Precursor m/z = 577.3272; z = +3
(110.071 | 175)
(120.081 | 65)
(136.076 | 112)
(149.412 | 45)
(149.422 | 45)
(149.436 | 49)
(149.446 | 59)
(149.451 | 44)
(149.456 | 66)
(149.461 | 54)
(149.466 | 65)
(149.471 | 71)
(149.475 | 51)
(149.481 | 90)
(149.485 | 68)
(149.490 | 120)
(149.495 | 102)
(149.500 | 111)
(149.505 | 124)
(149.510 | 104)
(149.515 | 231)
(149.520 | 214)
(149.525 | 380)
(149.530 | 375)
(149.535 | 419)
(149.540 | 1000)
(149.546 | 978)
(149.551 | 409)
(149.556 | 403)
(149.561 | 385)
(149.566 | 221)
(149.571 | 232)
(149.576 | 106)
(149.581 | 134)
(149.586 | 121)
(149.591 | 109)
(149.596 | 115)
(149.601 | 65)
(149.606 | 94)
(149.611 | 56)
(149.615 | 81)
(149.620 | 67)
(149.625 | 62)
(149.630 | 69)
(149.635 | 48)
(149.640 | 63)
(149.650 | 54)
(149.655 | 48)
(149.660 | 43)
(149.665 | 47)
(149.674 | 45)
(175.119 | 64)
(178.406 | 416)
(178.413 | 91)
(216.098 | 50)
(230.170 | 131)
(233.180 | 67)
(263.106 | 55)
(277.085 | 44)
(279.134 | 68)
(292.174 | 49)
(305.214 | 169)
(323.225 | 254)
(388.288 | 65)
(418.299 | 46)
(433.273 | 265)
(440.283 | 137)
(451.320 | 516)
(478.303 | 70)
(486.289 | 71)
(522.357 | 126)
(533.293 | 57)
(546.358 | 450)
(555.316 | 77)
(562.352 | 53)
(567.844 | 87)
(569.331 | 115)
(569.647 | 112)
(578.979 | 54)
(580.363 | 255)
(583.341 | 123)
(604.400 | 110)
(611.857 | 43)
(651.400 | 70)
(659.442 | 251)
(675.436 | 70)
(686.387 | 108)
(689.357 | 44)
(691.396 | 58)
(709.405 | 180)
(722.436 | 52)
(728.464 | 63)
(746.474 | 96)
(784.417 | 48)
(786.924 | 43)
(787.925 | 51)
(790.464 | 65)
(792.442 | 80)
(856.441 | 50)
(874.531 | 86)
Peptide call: [+304.2071]-QLLSQM[+15.9949]EEK[+304.2071], confident
Modified residues: a TMTpro tag on the N-terminus, oxidation on M6 and a TMTpro tag on K9; Formula: C62[13C]14H130N14[15N]4O24S; Bonds covered: 8 of 8; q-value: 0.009; From protein: Golgin subfamily A member 4 (GOLGA4, Q13439); Residues: 1654-1662; Neutral mass: 1728.960 Da
Annotated peaks: y1 +K[+304.2071] (451.320) | y2 +E (580.363) | y3 +E (709.405) | y4 +M[+15.9949] (856.441) | b1 +[+304.2071]-Q (433.273) | b2 +L (546.358) | b3 +L (659.442) | b4 +S (746.474) | b5 +Q (874.531) | y2-H2O (562.352) | y3-H2O (691.396) | y4-CH4SO (792.442) | b4-H2O (728.464) | cleaved tag (305.214)

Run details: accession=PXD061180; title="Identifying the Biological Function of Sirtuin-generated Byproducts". Sample source (organism): Homo sapiens. The sample: strain: HCT116; material: cell lysate; extract: soluble fraction after 48-58 °C heat gradient; multiplexed treatments: water control, O-acetyl-ADP-ribose, ADP-ribose, nicotinamide, NAD, AMP (1 mM each). Digest: trypsin. Which instrument and fragmentation? Orbitrap Fusion Lumos and HCD.